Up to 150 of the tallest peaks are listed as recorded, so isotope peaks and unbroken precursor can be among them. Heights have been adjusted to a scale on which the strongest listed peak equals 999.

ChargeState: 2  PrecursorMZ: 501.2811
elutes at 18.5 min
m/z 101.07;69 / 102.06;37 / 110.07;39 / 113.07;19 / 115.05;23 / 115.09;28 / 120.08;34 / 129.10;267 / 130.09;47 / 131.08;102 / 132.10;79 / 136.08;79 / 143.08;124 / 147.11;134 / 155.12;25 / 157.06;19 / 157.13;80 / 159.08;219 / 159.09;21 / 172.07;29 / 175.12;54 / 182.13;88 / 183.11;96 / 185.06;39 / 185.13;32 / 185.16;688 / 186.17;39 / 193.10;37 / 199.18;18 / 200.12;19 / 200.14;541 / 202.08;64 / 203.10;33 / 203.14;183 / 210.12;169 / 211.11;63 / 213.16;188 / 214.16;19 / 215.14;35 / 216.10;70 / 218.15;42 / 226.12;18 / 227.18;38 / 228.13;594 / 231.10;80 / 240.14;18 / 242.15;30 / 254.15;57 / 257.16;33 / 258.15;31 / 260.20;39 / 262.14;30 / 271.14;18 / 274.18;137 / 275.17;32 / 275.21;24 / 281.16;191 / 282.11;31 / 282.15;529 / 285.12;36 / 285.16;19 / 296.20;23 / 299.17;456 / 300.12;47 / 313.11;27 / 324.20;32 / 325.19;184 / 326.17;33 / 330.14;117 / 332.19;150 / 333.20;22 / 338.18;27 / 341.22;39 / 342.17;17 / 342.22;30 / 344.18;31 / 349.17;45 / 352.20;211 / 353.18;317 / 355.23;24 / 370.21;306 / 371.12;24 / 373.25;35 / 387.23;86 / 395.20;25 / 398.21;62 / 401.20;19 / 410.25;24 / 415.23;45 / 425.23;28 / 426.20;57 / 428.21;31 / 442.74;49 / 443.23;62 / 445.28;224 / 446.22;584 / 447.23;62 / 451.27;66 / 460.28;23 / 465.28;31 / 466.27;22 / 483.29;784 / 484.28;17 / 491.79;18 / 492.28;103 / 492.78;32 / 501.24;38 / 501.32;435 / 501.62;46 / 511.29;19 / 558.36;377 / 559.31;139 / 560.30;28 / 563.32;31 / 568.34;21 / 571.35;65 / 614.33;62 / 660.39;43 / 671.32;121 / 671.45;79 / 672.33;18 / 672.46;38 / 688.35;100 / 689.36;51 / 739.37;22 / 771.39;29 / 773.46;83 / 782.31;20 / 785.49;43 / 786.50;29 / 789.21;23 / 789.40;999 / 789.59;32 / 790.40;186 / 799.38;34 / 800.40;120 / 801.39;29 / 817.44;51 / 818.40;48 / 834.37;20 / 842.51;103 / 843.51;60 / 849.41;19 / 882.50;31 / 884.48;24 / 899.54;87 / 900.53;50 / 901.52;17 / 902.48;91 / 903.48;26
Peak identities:
147.11 → y1 +K
262.14 → y2 +D
349.17 → y3 +S
446.22 → y4 +P
559.31 → y5 +L
688.35 → y6 +E
789.40 → y7 +T
395.20 → y7^2
902.48 → y8 +I
213.16 → b2 +VI
129.10 → y1-18
130.09 → y1-17
428.21 → y4-18
671.32 → y6-17
771.39 → y7-18
884.48 → y8-18
442.74 → y8-18^2
443.23 → y8-17^2
296.20 → b3-18
185.16 → a2
492.28 → precursor-18^2
282.11 → int. PSD-18
300.12 → int. PSD
326.17 → int. ITE-18
344.18 → int. ITE
102.06 → Imm-E
186.17 → a2+i
214.16 → b2+i
447.23 → y4+i
492.78 → precursor-18^2+i
672.33 → y6-17+i
689.36 → y6+i
790.40 → y7+i
903.48 → y8+i
Leading candidate: VITELPSDK (0.99)
Modified residues: none
Chemical formula: C44H76N10O16
Monoisotopic mass: 1000.5441 Da
Mass error: +3.6 ppm
Bond coverage: 8 of 8
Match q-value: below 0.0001
From protein: oxoglutarate dehydrogenase (succinyl-transferring) (Celly_1820, F0RC09)
Residues: 547-555
Observed mass: 1000.548 Da

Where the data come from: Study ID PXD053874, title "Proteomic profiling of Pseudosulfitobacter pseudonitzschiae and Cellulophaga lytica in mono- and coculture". Species in the dataset: Cellulophaga lytica and Pseudosulfitobacter pseudonitzschiae. Sample details: material: cells from agar colonies; medium: RMAR agar (1.2% agar). Proteolytic enzyme: trypsin. Instrument used: Orbitrap Exploris 480. Fragmentation used: HCD.